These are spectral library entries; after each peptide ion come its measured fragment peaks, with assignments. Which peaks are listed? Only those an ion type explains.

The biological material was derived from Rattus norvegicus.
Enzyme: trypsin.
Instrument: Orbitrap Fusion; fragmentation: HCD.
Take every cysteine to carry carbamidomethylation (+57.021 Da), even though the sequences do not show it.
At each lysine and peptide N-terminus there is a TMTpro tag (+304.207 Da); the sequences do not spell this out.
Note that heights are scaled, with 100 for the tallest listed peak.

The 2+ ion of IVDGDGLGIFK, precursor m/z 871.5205
305.214 / 68% (tag ion)
390.304 / 54% (a1)
418.298 / 100% (b1)
451.320 / 96% (y1)
517.367 / 30% (b2)
598.388 / 69% (y2)
632.394 / 62% (b3)
711.472 / 12% (y3)
768.493 / 43% (y4)
804.441 / 41% (b5)
861.463 / 24% (b6)
881.577 / 10% (y5)
938.598 / 51% (y6)
946.553 / 13% (a7)
974.547 / 26% (b7)
1031.568 / 46% (b8)
1110.646 / 37% (y8)
1116.657 / 8% (a9)
1144.652 / 24% (b9)
1225.675 / 8% (y9)
1291.719 / 13% (b10)
1324.743 / 16% (y10)
ID confidence: 99%

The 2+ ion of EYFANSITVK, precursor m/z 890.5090
120.081 / 10% (Imm-F)
305.215 / 61% (tag ion)
406.263 / 13% (a1)
434.257 / 93% (b1)
451.320 / 100% (y1)
550.388 / 17% (y2)
597.320 / 29% (b2)
651.436 / 46% (y3)
716.395 / 16% (a3)
744.389 / 29% (b3)
764.519 / 11% (y4)
815.426 / 29% (b4)
929.471 / 12% (b5)
965.594 / 11% (y6)
1129.586 / 10% (b7)
ID confidence: 99%

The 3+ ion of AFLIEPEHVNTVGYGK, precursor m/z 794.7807
209.140 / 11% (int HV-CO)
227.103 / 13% (int EP)
237.135 / 11% (int HV)
267.109 / 7% (int EH)
305.215 / 16% (tag ion)
346.151 / 8% (int PEH-H2O)
348.257 / 8% (a1)
364.162 / 21% (int PEH)
376.252 / 34% (b1)
451.320 / 19% (y1)
463.230 / 8% (int PEHV)
508.342 / 45% (y2)
523.320 / 40% (b2)
608.409 / 8% (a3)
612.341 / 6% (b8-H2O^2+)
621.346 / 50% (b8^2+)
636.404 / 69% (b3)
670.880 / 16% (b9^2+)
671.405 / 18% (y3)
727.902 / 14% (b10^2+)
728.426 / 68% (y4)
749.488 / 58% (b4)
769.420 / 21% (b11-H2O^2+)
827.494 / 20% (y5)
850.536 / 7% (a5)
878.531 / 100% (b5)
928.542 / 14% (y6)
1025.559 / 6% (y7-NH3)
1042.585 / 31% (y7)
1076.632 / 6% (a7)
1104.626 / 57% (b7)
1141.653 / 9% (y8)
ID confidence: 99%

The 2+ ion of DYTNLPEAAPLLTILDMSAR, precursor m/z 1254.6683
158.092 / 10% (y1-NH3)
175.119 / 18% (y1)
183.149 / 8% (int LP-CO)
211.144 / 11% (int LP)
305.214 / 12% (tag ion)
333.188 / 9% (y3)
369.177 / 11% (int PEAA)
420.241 / 100% (b1)
464.229 / 99% (y4)
555.311 / 14% (a2)
579.257 / 14% (y5)
583.305 / 27% (b2)
656.358 / 9% (a3)
684.353 / 26% (b3)
692.339 / 9% (y6)
770.400 / 12% (a4)
798.395 / 99% (b4)
883.484 / 38% (a5)
906.469 / 7% (y8)
911.479 / 78% (b5)
1137.575 / 11% (b7)
1208.610 / 9% (b8)
1209.616 / 11% (b8 isotope)
1229.693 / 23% (y11)
1246.162 / 7% (precursor-NH3^2+)
1300.727 / 12% (y12)
1301.734 / 15% (y12 isotope)
1371.766 / 14% (y13)
1372.770 / 15% (y13 isotope)
1597.860 / 42% (y15)
ID confidence: 99%